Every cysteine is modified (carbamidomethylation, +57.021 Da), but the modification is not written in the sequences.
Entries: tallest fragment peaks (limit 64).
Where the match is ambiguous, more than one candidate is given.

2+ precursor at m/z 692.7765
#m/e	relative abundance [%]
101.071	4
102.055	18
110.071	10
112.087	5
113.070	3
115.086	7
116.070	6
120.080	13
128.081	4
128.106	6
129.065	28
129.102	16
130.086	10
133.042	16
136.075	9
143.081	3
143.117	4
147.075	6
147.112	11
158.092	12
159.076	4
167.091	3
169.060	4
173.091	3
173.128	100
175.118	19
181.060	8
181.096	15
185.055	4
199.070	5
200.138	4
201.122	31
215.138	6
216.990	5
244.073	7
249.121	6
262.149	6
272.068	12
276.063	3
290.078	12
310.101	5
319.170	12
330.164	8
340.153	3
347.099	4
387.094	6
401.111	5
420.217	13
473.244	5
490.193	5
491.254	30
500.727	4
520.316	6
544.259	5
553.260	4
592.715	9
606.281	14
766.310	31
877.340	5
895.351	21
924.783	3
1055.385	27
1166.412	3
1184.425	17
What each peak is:
175.118,y1
262.149,y2
319.170,y3
420.217,y4
491.254,y5
606.281,y6
766.310,y7
895.351,y8
1055.385,y9
1184.425,y10
592.715,y10++
201.122,b2
330.164,b3
490.193,b4
158.092,y1-NH3
473.244,y5-H2O
877.340,y8-H2O
1166.412,y10-H2O
173.128,a2
159.076,int(TG)
173.091,int(AT)
272.068,int(EC-H2O)
276.063,int(CD)
290.078,int(EC)
347.099,int(CDA)
102.055,Imm-E
112.087,Imm-R-NH3
133.042,Imm-C(cam)
Best hit: SLECECDATGSR
Match confidence: 99%
Elemental formula: C51H85N17O24S2
Theoretical neutral mass: 1383.5395 Da
Error: -0.7 ppm
Matched intensity: 64%
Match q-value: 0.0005
Stretches of unproven order: S1-L2

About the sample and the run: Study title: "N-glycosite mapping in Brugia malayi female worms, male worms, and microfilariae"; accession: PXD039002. The sample was prepared from Brugia malayi. Conditions of this sample: material: microfilariae; time: microfilariae; treatment: PNGase F deglycosylation in 18O water; extract: total tryptic peptides (no enrichment). Protein cleavage by trypsin. The spectra come from Q Exactive, and fragmentation was by HCD.